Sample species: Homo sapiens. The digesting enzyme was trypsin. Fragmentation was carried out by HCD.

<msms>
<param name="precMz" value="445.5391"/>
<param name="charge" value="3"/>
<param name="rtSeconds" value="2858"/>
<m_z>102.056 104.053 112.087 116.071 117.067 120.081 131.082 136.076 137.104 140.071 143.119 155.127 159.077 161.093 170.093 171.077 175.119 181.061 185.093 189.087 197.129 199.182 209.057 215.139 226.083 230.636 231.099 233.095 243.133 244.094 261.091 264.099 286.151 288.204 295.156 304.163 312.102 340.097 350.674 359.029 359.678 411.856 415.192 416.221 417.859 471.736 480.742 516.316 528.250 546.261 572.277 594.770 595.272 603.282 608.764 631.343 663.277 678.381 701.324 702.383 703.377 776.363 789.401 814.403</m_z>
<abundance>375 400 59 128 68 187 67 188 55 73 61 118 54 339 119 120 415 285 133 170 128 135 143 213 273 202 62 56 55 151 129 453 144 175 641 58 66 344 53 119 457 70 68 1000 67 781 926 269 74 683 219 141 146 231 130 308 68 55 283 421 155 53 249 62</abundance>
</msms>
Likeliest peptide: ENMEIEERER
Est. probability: 99%
Other candidates: none close
Theoretical neutral mass: 1333.5932 Da | Share of listed intensity explained: 59% | Bonds covered: 9 of 9 | From protein: SWI/SNF-related matrix-associated actin-dependent regulator of chromatin subfamily A member 1 (SMARCA1, P28370) | Location: 1014-1023 | Protein's organism: Homo sapiens | Observed mass: 1333.595 Da | Order not fixed by the main ion series: none
Fragment matches: 102.056 = a1 | 104.053 = Imm-M | 112.087 = Imm-R-NH3 | 175.119 = y1 | 215.139 = EI-CO internal | 226.083 = b2-H2O | 230.636 = y3(2+) | 233.095 = ME-CO internal | 243.133 = EI internal | 244.094 = b2 | 261.091 = ME internal | 286.151 = y2-H2O | 295.156 = y4(2+) | 304.163 = y2 | 350.674 = y5-H2O(2+) | 359.678 = y5(2+) | 415.192 = EER internal | 416.221 = y6(2+) | 471.736 = y7-H2O(2+) | 480.742 = y7(2+) | 546.261 = y8(2+) | 572.277 = y4-NH3 | 594.770 = y9-NH3(2+) | 595.272 = y9-NH3(2+) 13C | 603.282 = y9(2+) | 701.324 = y5-NH3 | 814.403 = y6-NH3